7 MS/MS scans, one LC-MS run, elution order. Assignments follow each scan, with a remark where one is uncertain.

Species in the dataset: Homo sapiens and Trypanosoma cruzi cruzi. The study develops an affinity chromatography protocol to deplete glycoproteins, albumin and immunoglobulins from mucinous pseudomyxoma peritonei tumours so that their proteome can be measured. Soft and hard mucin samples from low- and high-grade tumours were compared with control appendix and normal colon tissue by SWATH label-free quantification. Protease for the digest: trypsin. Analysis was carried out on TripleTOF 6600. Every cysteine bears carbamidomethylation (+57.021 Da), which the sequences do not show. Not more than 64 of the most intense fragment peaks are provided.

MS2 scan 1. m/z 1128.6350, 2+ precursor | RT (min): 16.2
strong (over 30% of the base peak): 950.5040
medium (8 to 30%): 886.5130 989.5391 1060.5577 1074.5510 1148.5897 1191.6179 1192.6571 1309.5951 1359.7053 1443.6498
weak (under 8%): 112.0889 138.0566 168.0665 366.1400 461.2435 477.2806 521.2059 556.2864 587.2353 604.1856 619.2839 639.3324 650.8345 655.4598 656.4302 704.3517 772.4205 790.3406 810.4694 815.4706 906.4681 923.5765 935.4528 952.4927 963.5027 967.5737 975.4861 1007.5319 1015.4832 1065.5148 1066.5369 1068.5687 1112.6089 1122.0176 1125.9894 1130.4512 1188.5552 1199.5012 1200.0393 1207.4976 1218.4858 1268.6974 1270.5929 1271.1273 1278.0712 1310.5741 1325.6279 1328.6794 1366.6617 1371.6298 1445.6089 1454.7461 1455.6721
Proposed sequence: no peptide assigned

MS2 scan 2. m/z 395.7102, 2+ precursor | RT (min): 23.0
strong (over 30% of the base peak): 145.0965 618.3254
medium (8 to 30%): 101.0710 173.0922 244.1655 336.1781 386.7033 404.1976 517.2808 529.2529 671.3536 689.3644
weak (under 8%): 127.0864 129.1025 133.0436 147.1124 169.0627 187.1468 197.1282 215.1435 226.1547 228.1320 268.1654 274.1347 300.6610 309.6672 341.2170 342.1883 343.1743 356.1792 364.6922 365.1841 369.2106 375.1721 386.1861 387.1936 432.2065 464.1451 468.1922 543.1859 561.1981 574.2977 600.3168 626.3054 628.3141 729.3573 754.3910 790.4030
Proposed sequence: TATLCPK
Est. probability: 0.95
Mods: only the fixed ones; Backbone bonds with an ion: 6 of 6
Annotation:
m/z 129.1025: y1-H2O
m/z 133.0436: imm. C(cam)
m/z 145.0965: a2
m/z 147.1124: y1
m/z 173.0922: b2
m/z 226.1547: y2-H2O
m/z 244.1655: y2
m/z 300.6610: y5-H2O^2
m/z 309.6672: y5^2
m/z 336.1781: y6-H2O^2
m/z 369.2106: b4-H2O
m/z 375.1721: TLC internal
m/z 386.1861: y3-H2O
m/z 386.7033: prec-H2O^2
m/z 387.1936: prec-NH3^2
m/z 404.1976: y3
m/z 517.2808: y4
m/z 600.3168: y5-H2O
m/z 618.3254: y5
m/z 671.3536: y6-H2O
m/z 689.3644: y6

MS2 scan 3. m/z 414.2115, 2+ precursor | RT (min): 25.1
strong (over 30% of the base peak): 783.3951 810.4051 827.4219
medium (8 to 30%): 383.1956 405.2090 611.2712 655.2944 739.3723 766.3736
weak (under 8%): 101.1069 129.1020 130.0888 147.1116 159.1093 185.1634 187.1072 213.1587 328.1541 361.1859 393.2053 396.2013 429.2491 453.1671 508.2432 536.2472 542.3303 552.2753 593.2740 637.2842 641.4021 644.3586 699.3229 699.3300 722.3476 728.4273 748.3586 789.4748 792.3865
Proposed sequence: no peptide assigned

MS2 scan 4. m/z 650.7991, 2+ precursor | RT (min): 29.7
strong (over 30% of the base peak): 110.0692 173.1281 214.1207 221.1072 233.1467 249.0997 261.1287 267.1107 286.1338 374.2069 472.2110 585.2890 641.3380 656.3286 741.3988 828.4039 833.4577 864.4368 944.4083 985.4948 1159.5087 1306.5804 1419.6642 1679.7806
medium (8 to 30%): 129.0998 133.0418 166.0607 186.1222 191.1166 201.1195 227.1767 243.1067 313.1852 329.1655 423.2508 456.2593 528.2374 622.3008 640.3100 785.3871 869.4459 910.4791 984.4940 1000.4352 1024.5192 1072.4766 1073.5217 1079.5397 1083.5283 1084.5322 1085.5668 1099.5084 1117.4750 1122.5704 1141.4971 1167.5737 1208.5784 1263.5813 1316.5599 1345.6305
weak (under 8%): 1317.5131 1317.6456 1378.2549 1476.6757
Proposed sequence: no reliable match

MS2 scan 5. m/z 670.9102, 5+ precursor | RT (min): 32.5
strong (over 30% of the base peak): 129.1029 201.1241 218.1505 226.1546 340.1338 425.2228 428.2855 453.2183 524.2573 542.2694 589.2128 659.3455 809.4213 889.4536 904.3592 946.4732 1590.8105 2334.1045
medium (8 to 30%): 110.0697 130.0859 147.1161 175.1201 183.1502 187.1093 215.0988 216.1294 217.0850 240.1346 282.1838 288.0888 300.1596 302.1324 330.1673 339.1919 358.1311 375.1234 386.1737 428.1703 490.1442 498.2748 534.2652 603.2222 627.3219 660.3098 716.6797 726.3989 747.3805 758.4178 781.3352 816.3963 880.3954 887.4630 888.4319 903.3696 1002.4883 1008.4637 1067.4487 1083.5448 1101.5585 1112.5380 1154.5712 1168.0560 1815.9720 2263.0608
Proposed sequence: unassigned

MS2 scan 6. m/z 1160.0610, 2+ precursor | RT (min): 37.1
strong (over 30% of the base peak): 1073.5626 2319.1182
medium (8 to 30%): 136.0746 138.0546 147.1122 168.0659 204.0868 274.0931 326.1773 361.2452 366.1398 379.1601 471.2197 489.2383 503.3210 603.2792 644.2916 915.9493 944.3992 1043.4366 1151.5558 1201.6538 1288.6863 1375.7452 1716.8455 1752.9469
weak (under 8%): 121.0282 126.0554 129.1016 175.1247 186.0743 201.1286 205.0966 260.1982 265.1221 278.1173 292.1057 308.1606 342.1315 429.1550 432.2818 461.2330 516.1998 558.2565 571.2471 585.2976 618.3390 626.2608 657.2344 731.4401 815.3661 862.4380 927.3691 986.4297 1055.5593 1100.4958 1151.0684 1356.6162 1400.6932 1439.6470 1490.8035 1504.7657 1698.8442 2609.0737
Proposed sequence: not identified

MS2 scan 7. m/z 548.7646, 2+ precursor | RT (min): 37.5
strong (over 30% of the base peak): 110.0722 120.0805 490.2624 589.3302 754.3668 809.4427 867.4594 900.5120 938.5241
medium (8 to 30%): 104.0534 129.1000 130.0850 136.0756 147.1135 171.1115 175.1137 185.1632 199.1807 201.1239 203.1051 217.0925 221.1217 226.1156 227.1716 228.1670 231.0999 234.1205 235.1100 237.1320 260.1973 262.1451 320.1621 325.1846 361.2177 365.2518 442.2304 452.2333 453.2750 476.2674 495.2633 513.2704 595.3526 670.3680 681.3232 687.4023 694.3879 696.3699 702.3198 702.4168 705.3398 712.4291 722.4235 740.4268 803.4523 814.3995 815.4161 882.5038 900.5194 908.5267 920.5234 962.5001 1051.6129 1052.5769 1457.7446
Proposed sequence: no peptide assigned